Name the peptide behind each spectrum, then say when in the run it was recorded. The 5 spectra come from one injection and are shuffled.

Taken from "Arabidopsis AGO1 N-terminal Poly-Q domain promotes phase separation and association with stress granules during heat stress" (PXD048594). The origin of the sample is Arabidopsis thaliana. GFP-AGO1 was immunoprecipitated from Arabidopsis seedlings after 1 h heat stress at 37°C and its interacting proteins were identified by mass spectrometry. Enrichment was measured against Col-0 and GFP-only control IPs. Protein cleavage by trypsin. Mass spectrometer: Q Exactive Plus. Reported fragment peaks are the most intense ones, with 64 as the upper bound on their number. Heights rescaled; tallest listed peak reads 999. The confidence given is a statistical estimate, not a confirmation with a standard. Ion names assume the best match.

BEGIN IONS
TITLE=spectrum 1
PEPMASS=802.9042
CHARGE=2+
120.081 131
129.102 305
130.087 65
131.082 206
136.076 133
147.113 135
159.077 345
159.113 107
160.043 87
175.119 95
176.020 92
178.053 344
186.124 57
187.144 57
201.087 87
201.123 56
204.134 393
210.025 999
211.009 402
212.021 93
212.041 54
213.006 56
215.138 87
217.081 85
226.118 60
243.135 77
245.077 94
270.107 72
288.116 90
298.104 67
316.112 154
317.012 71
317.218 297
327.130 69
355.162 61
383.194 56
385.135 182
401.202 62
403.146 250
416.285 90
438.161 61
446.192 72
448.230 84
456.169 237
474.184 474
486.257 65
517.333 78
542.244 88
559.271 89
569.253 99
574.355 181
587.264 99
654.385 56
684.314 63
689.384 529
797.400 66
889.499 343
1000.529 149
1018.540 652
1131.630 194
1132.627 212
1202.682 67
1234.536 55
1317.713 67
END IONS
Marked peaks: 129.102 [y1-H2O+]; 130.087 [y1-NH3+]; 131.082 [a2+]; 147.113 [y1+]; 159.077 [b2+]; 186.124 [y2-H2O+]; 201.087 [int(AE)]; 201.123 [int(SL)]; 204.134 [y2+]; 215.138 [int(IE-CO)]; 217.081 [int(ES)]; 243.135 [int(IE)]; 245.077 [int(ED)]; 270.107 [b3-H2O+]; 288.116 [b3+]; 298.104 [int(AED-H2O)]; 316.112 [int(AED)]; 317.218 [y3+]; 385.135 [b4-H2O+]; 401.202 [int(AIES)]; 403.146 [b4+]; 416.285 [y4+]; 456.169 [b5-H2O+]; 474.184 [b5+]; 517.333 [y5+]; 559.271 [a6+]; 569.253 [b6-H2O+]; 574.355 [y6+]; 587.264 [b6+]; 689.384 [y7+]; 889.499 [y9+]; 1000.529 [y10-H2O+]; 1018.540 [y10+]; 1131.630 [y11+]; 1132.627 [y11+ isotope]
Best match: SAEDAIESLN(+0.98)GTVIGK
Estimated confidence: 99%
Eluted at 106.5 min

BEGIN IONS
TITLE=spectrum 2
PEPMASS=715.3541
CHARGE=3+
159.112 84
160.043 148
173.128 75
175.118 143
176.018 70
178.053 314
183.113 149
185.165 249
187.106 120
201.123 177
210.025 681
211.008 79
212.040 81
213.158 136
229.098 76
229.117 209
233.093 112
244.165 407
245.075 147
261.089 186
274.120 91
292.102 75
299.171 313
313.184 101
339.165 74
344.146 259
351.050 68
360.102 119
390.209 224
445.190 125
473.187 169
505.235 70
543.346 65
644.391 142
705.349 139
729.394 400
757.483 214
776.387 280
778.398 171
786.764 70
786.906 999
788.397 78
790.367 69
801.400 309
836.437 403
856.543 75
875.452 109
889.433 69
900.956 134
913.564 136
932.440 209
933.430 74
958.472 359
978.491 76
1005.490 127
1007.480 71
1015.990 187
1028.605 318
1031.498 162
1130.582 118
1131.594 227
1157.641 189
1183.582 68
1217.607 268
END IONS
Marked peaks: 175.118 [y1+]; 201.123 [a2+]; 229.117 [b2+]; 245.075 [int(DE)]; 299.171 [int(QVA)]; 344.146 [b3+]; 360.102 [int(DDE)]; 390.209 [y3+]; 445.190 [a4+]; 473.187 [b4+]; 505.235 [y4+]; 705.349 [y6+]; 729.394 [y13++]; 776.387 [y7+]; 778.398 [y14-NH3++]; 786.906 [y14++]; 836.437 [y15++]; 875.452 [y8+]; 900.956 [y16++]; 958.472 [y17++]; 1007.480 [y18-NH3++]; 1015.990 [y18++]
Best match: LDDEVN(+0.98)GLRQQVASLDSQR
Estimated confidence: 99%
Eluted at 102.2 min

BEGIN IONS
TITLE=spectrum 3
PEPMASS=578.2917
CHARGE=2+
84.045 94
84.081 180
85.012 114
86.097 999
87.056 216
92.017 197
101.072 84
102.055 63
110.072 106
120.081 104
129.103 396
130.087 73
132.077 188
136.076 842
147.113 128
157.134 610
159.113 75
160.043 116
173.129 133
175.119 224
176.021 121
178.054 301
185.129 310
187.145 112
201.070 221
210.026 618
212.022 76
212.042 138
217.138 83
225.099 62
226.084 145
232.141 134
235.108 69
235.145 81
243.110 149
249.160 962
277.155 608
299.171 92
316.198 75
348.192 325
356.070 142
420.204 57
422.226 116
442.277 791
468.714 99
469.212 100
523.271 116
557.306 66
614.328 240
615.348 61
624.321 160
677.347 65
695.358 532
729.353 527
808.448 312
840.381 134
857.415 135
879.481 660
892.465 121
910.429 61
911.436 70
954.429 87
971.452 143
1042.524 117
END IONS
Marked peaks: 84.045 [imm(Q-NH3)]; 86.097 [imm(L/I)]; 87.056 [imm(N)]; 101.072 [imm(Q)]; 157.134 [a2+]; 175.119 [y1+]; 185.129 [b2+]; 232.141 [y2+]; 299.171 [b3+]; 420.204 [y8-H2O++]; 442.277 [y4+]; 557.306 [y5+]; 614.328 [y6+]; 729.353 [y7+]; 840.381 [y8-NH3+]; 857.415 [y8+]; 954.429 [y9-NH3+]; 971.452 [y9+]
Best match: ALNQN(+0.98)GDPLGR
Estimated confidence: 99%
Eluted at 61.0 min

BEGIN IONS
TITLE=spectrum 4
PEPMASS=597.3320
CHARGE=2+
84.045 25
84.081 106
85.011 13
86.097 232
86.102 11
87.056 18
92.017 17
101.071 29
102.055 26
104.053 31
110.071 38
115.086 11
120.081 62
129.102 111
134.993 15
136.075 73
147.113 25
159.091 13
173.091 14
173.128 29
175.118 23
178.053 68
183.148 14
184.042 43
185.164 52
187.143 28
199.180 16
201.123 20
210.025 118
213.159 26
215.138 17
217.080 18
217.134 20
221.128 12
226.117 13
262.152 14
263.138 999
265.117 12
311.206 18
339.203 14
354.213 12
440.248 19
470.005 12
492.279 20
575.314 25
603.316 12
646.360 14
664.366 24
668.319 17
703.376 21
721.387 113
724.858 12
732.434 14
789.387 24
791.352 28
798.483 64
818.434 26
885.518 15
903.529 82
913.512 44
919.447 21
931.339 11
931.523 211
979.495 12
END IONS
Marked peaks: 84.081 [imm(K-NH3)]; 86.097 [imm(L/I)]; 120.081 [imm(F)]; 136.075 [imm(Y)]; 173.091 [int(TA)]; 173.128 [int(SL-CO)]; 201.123 [int(SL)]; 226.117 [int(AGP)]; 263.138 [y2+]; 265.117 [int(YT)]; 311.206 [b3-H2O+]; 339.203 [int(AGPL)]; 492.279 [b4+]; 575.314 [b5-H2O+]; 646.360 [b6-H2O+]; 664.366 [b6+]; 703.376 [b7-H2O+]; 721.387 [b7+]; 818.434 [b8+]; 903.529 [a9+]; 913.512 [b9-H2O+]; 931.523 [b9+]
Best match: KSLYTAGPLPF
Estimated confidence: 99%
Eluted at 121.1 min

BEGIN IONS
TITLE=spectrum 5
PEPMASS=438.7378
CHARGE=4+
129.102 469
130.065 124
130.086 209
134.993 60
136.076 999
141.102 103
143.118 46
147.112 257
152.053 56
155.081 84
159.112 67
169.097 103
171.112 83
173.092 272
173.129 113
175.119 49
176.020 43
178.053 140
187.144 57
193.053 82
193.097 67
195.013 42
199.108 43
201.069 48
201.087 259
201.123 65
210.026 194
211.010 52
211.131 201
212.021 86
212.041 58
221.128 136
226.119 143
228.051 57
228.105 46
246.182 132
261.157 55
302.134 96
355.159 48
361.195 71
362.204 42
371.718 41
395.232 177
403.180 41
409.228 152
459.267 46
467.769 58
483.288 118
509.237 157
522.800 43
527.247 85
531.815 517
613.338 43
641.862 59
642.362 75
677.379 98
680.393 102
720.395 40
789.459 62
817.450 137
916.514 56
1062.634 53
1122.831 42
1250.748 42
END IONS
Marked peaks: 129.102 [y1-H2O+]; 130.086 [y1-NH3+]; 136.076 [imm(Y)]; 141.102 [int(PA-CO)]; 147.112 [y1+]; 169.097 [int(PA)]; 171.112 [int(TP-CO)]; 173.092 [a2+]; 199.108 [int(TP)]; 201.069 [int(PC)]; 201.087 [b2+]; 226.119 [int(PAG)]; 246.182 [y2+]; 302.134 [b3+]; 409.228 [y10+++]; 483.288 [y8++]; 509.237 [b6-H2O+]; 527.247 [b6+]; 531.815 [y9++]; 613.338 [y10++]; 641.862 [y11++]; 642.362 [y11++ isotope]; 677.379 [y12++]; 680.393 [int(PCIRPI)]; 1062.634 [y9+]
Best match: AETPAGYPCIRPIHVK
Estimated confidence: 99%
Eluted at 109.1 min